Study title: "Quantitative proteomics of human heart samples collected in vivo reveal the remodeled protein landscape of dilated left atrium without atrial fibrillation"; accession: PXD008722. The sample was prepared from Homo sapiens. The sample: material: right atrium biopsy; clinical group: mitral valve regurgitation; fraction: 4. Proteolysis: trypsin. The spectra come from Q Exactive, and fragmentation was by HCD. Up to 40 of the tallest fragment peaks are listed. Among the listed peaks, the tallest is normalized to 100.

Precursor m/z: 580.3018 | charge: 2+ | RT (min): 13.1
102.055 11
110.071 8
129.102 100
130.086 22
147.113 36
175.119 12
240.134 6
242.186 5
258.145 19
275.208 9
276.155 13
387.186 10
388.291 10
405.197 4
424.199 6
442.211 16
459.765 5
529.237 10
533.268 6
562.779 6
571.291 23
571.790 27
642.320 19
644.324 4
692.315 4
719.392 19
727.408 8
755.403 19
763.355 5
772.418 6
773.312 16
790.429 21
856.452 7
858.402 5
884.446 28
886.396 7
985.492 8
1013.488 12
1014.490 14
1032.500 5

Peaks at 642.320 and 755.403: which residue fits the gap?
Delta = 113.083; match: leucine or isoleucine (L/I) (residue mass 113.084).

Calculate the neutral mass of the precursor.
1158.589 Da = 2 × (m/z − 1.00728).

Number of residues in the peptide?
9 residues long.

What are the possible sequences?
QRDELIEEK
Probability: 99%

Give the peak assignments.
147.113 (y1) | 276.155 (y2) | 405.197 (y3) | 529.237 (b4) | 642.320 (b5) | 755.403 (b6) | 884.446 (b7) | 1013.488 (b8) | 129.102 (y1-H2O) | 130.086 (y1-NH3) | 258.145 (y2-H2O) | 387.186 (y3-H2O) | 858.402 (y7-NH3) | 727.408 (a6) | 856.452 (a7) | 985.492 (a8) | 571.291 (precursor-H2O++) | 571.790 (precursor-NH3++) | 102.055 (imm E) | 1014.490 (b8 13C)

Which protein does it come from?
Leucine-rich repeat flightless-interacting protein 2 (LRRFIP2, Q9Y608), residues 451 to 459.